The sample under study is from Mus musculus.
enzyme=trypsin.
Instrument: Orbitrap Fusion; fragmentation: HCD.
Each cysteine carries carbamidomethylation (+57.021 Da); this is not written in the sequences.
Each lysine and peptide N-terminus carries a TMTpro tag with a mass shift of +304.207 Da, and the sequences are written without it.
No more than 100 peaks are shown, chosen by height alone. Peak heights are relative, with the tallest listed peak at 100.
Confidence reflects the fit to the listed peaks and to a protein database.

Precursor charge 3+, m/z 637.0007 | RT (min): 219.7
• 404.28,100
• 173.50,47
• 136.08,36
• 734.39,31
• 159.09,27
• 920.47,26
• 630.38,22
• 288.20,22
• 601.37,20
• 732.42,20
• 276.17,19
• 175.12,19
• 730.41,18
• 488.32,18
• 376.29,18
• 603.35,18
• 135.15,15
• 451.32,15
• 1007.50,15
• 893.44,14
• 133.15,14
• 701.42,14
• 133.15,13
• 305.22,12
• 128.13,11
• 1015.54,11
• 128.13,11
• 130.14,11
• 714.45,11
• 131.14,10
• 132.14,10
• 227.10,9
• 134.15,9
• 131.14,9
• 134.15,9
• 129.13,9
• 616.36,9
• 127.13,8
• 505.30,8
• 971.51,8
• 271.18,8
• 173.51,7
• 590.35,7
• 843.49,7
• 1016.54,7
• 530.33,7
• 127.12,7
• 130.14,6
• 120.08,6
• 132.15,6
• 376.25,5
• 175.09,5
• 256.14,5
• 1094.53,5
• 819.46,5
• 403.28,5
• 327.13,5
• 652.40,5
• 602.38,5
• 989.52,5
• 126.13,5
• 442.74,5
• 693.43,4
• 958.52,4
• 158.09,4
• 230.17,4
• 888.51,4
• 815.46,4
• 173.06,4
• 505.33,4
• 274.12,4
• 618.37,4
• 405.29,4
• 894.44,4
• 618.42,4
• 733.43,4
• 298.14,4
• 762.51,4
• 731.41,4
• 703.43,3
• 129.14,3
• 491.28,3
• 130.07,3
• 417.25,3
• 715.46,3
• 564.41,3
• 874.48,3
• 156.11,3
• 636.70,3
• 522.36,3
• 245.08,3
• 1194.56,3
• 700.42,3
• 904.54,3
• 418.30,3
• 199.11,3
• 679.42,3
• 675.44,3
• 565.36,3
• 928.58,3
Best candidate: VPEANSSWMDTVIR
Estimated probability: 0.99
Other possibilities: none in contention
Calculated monoisotopic mass: 1907.9736 Da | Precursor mass error: +3.5 ppm | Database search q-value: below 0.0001 | Source protein: Dihydrolipoyllysine-residue acetyltransferase component of pyruvate dehydrogenase complex, mitochondrial (Dlat, Q8BMF4) | Protein positions: 486-499 | Taxon: Mus musculus | Observed mass: 1907.980 Da
Explained peaks: 404.28 is b1, 734.39 is y6, 159.09 is imm W, 920.47 is y7, 630.38 is b3, 288.20 is y2, 175.12 is y1, 488.32 is y4, 376.29 is a1, 603.35 is y5, 135.15 is tag reporter, 1007.50 is y8, 133.15 is tag reporter, 701.42 is b4, 133.15 is tag reporter, 305.22 is intact tag, 128.13 is tag reporter, 128.13 is tag reporter, 130.14 is tag reporter, 131.14 is tag reporter, 132.14 is tag reporter, 227.10 is int. PE, 134.15 is tag reporter, 131.14 is tag reporter, 134.15 is tag reporter, 129.13 is tag reporter, 127.13 is tag reporter, 971.51 is b7-18, 271.18 is y2-17, 127.12 is tag reporter, 130.14 is tag reporter, 132.15 is tag reporter, 1094.53 is y9, 989.52 is b7, 126.13 is tag reporter, 158.09 is y1-17, 815.46 is b5, 274.12 is int. SW, 405.29 is b1 M+1, 298.14 is int. PEA, 129.14 is tag reporter, 199.11 is int. PE-28